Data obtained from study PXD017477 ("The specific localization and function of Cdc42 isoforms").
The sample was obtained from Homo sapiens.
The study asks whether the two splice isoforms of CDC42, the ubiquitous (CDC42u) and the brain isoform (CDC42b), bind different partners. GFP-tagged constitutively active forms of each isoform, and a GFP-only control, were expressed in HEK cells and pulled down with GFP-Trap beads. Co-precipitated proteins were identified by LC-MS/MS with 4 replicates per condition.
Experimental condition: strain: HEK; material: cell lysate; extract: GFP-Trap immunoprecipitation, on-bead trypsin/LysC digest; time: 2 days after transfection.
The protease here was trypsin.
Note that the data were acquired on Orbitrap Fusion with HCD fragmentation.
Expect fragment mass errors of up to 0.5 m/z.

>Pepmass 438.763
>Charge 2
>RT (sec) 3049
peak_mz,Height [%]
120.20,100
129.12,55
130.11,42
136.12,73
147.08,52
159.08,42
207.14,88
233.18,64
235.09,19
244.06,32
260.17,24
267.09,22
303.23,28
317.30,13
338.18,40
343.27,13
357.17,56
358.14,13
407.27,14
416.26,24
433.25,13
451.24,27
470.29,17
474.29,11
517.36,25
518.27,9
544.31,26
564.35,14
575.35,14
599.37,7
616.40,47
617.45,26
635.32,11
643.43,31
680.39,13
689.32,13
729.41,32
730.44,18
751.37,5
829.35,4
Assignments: 147.08 -> y1 | 260.17 -> y2 | 407.27 -> y3 | 317.30 -> y5++ | 244.06 -> b2 | 357.17 -> b3 | 470.29 -> b4 | 129.12 -> y1-H2O | 599.37 -> b5-H2O | 120.20 -> immonium F | 358.14 -> b3 M+1
Ranking:
  ENIIFLK - 0.85
  GAVELFLK - 0.10
More than one sequence is compatible with the scan.
Mods: none
Chemical formula: C42H69N9O11
Bonds covered: 5 of 6
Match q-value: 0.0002
Protein: Protein mono-ADP-ribosyltransferase PARP9 (PARP9, Q8IXQ6)
Protein positions: 639-645
Taxon: Homo sapiens
Precursor neutral mass: 875.511 Da
Stretches of unproven order: E1-N2